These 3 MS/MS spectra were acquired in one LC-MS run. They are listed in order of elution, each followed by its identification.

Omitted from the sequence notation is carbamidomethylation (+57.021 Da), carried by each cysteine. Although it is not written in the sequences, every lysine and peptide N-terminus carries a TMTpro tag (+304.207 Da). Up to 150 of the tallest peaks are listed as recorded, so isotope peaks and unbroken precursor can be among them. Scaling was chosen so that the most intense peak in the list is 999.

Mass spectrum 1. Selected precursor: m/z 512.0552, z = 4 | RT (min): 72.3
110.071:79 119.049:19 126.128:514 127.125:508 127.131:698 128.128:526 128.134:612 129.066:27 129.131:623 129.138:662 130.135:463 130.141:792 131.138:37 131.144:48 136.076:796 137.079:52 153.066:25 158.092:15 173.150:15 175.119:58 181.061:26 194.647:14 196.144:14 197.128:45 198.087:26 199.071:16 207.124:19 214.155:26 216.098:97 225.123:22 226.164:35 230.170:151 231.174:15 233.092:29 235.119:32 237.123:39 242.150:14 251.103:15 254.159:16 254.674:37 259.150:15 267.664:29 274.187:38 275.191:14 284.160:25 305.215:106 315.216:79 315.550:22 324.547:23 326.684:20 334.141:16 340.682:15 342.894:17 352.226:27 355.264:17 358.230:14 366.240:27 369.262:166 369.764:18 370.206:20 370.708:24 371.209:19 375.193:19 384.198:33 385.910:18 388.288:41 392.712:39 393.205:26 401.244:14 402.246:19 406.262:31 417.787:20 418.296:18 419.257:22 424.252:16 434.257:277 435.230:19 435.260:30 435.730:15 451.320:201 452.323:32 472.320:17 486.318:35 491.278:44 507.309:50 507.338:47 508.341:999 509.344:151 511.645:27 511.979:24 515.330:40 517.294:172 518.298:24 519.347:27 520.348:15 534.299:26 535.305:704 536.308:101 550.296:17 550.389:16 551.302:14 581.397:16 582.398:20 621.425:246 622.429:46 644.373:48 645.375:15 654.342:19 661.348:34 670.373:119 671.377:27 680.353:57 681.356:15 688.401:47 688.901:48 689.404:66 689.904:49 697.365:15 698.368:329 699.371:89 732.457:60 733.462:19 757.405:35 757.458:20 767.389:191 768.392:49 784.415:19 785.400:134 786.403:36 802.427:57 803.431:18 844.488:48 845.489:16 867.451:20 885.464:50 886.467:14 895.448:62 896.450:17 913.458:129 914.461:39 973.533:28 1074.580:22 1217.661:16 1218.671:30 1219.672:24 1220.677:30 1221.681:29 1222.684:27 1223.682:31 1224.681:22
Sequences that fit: {"KPHTESLELQVR": "highly likely, 90%"}
Chemical formula: C78[13C]14H155N21[15N]4O26 | Monoisotopic mass: 2044.1926 Da | Source protein: Extended synaptotagmin-1 (ESYT1, Q9BSJ8) | Neutral mass: 2044.192 Da
Interpreted peaks:
m/z 110.07: immonium H
m/z 126.13: tag reporter
m/z 127.13: tag reporter
m/z 127.13: tag reporter
m/z 128.13: tag reporter
m/z 128.13: tag reporter
m/z 129.13: tag reporter
m/z 129.14: tag reporter
m/z 130.14: tag reporter
m/z 130.14: tag reporter
m/z 131.14: tag reporter
m/z 131.14: tag reporter
m/z 158.09: y1-NH3+
m/z 175.12: y1+
m/z 274.19: y2+
m/z 275.19: y2+ isotope
m/z 305.22: cleaved tag
m/z 324.55: b3+++
m/z 358.23: b4+++
m/z 369.26: b1++
m/z 369.76: b1++ isotope
m/z 401.24: b5+++
m/z 402.25: y3+
m/z 417.79: b2++
m/z 486.32: b3++
m/z 515.33: y4+
m/z 644.37: y5+
m/z 645.38: y5+ isotope
m/z 757.46: y6+
m/z 844.49: y7+
m/z 845.49: y7+ isotope
m/z 973.53: y8+
m/z 1074.58: y9+
Likely also present: ETYSQLGK, 3+, precursor 511.96. Ions: y1+ 451.32, y2+ 508.34, b2+ 535.31, y3+ 621.43, b3+ 698.37, b4+ 785.40, b5+ 913.46

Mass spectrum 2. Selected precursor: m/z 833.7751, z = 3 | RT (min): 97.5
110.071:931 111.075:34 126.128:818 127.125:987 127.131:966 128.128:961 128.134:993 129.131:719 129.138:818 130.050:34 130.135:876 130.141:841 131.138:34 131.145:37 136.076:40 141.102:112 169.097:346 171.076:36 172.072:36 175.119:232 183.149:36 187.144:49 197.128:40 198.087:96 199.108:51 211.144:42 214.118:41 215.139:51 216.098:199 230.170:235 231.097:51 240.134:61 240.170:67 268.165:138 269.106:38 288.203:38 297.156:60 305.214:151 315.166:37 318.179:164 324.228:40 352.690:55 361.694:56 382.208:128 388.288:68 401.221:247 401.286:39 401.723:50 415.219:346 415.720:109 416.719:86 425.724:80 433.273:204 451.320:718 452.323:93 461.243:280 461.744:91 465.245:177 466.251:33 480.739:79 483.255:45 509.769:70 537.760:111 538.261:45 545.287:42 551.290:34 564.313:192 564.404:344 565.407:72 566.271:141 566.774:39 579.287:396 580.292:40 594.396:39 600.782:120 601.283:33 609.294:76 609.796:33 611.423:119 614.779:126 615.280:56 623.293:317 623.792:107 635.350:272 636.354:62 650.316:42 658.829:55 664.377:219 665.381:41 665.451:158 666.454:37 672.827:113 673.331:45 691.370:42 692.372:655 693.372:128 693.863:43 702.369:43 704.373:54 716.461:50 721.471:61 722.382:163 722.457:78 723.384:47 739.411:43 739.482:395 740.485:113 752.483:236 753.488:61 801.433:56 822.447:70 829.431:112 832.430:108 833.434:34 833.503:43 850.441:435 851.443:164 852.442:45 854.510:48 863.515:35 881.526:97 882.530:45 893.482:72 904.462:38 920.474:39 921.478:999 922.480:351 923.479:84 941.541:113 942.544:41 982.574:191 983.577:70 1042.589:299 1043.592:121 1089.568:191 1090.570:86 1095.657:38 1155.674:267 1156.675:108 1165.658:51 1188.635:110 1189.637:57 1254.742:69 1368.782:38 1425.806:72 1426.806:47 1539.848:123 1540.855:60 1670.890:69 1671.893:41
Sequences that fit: {"CNLHMNGNVITSDQPILLR": "almost certain, 99%"}
Chemical formula: C100[13C]7H180N30[15N]2O32S2 | Monoisotopic mass: 2498.3058 Da | Source protein: Polymerase delta-interacting protein 3 (POLDIP3, Q9BY77) | Neutral mass: 2498.303 Da
Interpreted peaks:
m/z 110.07: immonium H
m/z 111.08: immonium H isotope
m/z 126.13: tag reporter
m/z 127.13: tag reporter
m/z 127.13: tag reporter
m/z 128.13: tag reporter
m/z 128.13: tag reporter
m/z 129.13: tag reporter
m/z 129.14: tag reporter
m/z 130.14: tag reporter
m/z 130.14: tag reporter
m/z 131.14: tag reporter
m/z 131.15: tag reporter
m/z 172.07: internal NG
m/z 175.12: y1+
m/z 183.15: internal PI-CO
m/z 187.14: internal IT-CO
m/z 197.13: internal IT-H2O
m/z 211.14: internal PI
m/z 214.12: internal NV
m/z 215.14: internal IT
m/z 269.11: internal HM
m/z 288.20: y2+
m/z 305.21: cleaved tag
m/z 324.23: internal PIL
m/z 401.29: y3+
m/z 415.22: b4++
m/z 415.72: b4++ isotope
m/z 465.25: b1+
m/z 466.25: b1+ isotope
m/z 480.74: b5++
m/z 537.76: b6++
m/z 538.26: b6++ isotope
m/z 551.29: a2+
m/z 566.27: b7++
m/z 566.77: b7++ isotope
m/z 579.29: b2+
m/z 580.29: b2+ isotope
m/z 594.40: y5-NH3+
m/z 611.42: y5+
m/z 614.78: b8-NH3++
m/z 615.28: b8-NH3++ isotope
m/z 623.29: b8++
m/z 623.79: b8++ isotope
m/z 664.38: a3+
m/z 665.38: a3+ isotope
m/z 672.83: b9++
m/z 673.33: b9++ isotope
m/z 692.37: b3+
m/z 693.37: b3+ isotope
m/z 722.46: y6-NH3+
m/z 739.48: y6+
m/z 740.49: y6+ isotope
m/z 801.43: a4+
m/z 829.43: b4+
m/z 854.51: y7+
m/z 941.54: y8+
m/z 942.54: y8+ isotope
m/z 1042.59: y9+
m/z 1043.59: y9+ isotope
m/z 1155.67: y10+
m/z 1156.68: y10+ isotope
m/z 1254.74: y11+
m/z 1368.78: y12+
m/z 1425.81: y13+
m/z 1426.81: y13+ isotope
m/z 1539.85: y14+
m/z 1540.86: y14+ isotope
m/z 1670.89: y15+
m/z 1671.89: y15+ isotope
Likely also present: QMASQAPAVNTLTESTLK, 3+, precursor 833.46. Ions: y1+ 451.32, b2+ 564.31, y2+ 564.40, b3+ 635.35, y3+ 665.45, b4+ 722.38, y4+ 752.48, b5+ 850.44, y5+ 881.53, b6+ 921.48, y6+ 982.57, b8+ 1089.57, y7+ 1095.66, b9+ 1188.64

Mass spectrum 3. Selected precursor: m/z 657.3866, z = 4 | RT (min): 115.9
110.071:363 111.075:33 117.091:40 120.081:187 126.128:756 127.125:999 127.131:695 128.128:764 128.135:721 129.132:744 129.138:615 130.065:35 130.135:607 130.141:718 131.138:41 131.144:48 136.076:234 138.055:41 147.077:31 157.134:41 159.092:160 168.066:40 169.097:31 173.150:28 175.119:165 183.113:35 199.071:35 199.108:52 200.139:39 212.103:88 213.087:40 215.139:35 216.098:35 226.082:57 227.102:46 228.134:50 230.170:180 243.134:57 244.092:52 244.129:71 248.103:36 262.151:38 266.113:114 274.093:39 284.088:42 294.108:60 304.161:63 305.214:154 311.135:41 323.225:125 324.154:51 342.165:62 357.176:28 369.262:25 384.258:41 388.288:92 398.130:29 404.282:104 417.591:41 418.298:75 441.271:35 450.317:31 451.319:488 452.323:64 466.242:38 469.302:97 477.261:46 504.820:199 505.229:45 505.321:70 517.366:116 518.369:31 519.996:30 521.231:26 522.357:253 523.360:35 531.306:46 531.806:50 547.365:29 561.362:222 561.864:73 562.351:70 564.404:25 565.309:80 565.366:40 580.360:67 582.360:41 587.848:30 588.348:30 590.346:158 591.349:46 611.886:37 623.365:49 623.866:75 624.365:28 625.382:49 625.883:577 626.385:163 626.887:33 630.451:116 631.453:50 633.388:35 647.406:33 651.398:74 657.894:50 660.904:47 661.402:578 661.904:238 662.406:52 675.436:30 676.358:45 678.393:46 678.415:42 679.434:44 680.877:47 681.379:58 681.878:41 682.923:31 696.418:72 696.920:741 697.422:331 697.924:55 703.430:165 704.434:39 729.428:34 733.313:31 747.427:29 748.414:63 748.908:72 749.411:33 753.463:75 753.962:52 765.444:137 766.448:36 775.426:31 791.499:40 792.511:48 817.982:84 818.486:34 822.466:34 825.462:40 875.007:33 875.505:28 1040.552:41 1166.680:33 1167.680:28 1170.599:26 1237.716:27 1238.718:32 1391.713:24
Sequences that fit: {"KAEALEAAIENLNEAK": "almost certain, 99%"}
Chemical formula: C97[13C]21H199N23[15N]6O36 | Monoisotopic mass: 2625.5159 Da | Source protein: Anaphase-promoting complex subunit 5 (ANAPC5, Q9UJX4) | Neutral mass: 2625.517 Da
Interpreted peaks:
m/z 126.13: tag reporter
m/z 127.13: tag reporter
m/z 127.13: tag reporter
m/z 128.13: tag reporter
m/z 128.14: tag reporter
m/z 129.13: tag reporter
m/z 129.14: tag reporter
m/z 130.14: tag reporter
m/z 130.14: tag reporter
m/z 131.14: tag reporter
m/z 131.14: tag reporter
m/z 305.21: cleaved tag
m/z 357.18: internal IEN
m/z 369.26: b1++
m/z 451.32: y1+
m/z 452.32: y1+ isotope
m/z 469.30: b3++
m/z 504.82: b4++
m/z 505.32: b4++ isotope
m/z 522.36: y2+
m/z 523.36: y2+ isotope
m/z 561.36: b5++
m/z 561.86: b5++ isotope
m/z 625.88: b6++
m/z 626.39: b6++ isotope
m/z 626.89: b6++ 2nd isotope
m/z 633.39: y3-H2O+
m/z 651.40: y3+
m/z 661.40: b7++
m/z 661.90: b7++ isotope
m/z 662.41: b7++ 2nd isotope
m/z 696.92: b8++
m/z 697.42: b8++ isotope
m/z 697.92: b8++ 2nd isotope
m/z 747.43: y4-H2O+
m/z 748.41: y4-NH3+
m/z 749.41: y4-NH3+ isotope
m/z 753.46: b9++
m/z 753.96: b9++ isotope
m/z 765.44: y4+
m/z 766.45: y4+ isotope
m/z 817.98: b10++
m/z 818.49: b10++ isotope
m/z 875.01: b11++
m/z 875.51: b11++ isotope
Likely also present: DGLLPENTFIVGYAR, 3+, precursor 657.03. Ions: y1+ 175.12, y4+ 466.24, b2+ 477.26, y5+ 565.31, b3+ 590.35, y6+ 678.39, b4+ 703.43, y7+ 825.46, y9+ 1040.55

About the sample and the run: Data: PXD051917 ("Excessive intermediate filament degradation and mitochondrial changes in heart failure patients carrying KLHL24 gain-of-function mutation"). The sample material stems from Homo sapiens. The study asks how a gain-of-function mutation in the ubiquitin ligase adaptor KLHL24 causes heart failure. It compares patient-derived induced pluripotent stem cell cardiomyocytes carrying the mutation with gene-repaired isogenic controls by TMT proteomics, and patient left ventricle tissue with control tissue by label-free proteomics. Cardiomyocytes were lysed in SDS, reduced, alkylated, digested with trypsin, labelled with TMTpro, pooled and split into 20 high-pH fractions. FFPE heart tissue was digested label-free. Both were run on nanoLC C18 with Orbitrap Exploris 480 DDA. The peptides result from digestion with trypsin. The spectra come from Orbitrap Exploris 480, and fragmentation was by HCD.